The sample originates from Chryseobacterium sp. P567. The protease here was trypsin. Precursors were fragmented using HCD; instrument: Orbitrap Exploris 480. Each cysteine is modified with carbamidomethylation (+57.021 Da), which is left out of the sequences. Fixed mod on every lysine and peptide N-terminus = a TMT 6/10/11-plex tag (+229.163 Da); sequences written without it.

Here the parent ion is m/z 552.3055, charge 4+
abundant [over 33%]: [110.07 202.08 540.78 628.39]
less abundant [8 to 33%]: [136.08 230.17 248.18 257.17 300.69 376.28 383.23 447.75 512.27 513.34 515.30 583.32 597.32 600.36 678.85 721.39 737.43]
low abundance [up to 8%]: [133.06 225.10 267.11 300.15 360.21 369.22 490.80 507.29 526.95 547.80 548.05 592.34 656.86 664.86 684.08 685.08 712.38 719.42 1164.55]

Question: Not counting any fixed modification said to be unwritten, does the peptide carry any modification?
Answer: No, nothing to report.

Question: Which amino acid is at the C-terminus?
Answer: K (lysine).

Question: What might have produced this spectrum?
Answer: EVGIHEEGIYIHSHK
Confidence in the match: 99%
Alternative assignments: n/a

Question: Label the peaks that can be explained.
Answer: imm H 110.07; imm Y 136.08; int HS 225.10; cleaved tag 230.17; y2^2+ 257.17; int HE 267.11; int EGI 300.15; y3^2+ 300.69; y4-H2O^2+ 360.21; y4^2+ 369.22; y1 376.28; b5^2+ 383.23; b6^2+ 447.75; y6^2+ 507.29; b7^2+ 512.27; y2 513.34; b3 515.30; y11^3+ 526.95; b8^2+ 540.78; parent-H2O^4+ 547.80; parent-NH3^4+ 548.05; y8^2+ 592.34; b9^2+ 597.32; y3 600.36; b4 628.39; y9^2+ 656.86; b10^2+ 678.85; y10-H2O^2+ 712.38; y4-H2O 719.42; y10^2+ 721.39; y4 737.43

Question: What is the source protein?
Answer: Erythromycin biosynthesis protein CIII-like C-terminal domain-containing protein (AOB46_02785, A0A0N0IY88, Chryseobacterium indologenes), residues 570 to 584; it is shared, with other genes numbering 1.

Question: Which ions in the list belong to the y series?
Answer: y1, y2, y3, y4, y6, y8, y9, y10 and y11.

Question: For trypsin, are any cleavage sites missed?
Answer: No missed sites.

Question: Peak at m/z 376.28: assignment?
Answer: The peak at m/z 376.28 belongs to y1, i.e. the last residue (K), charge 1+.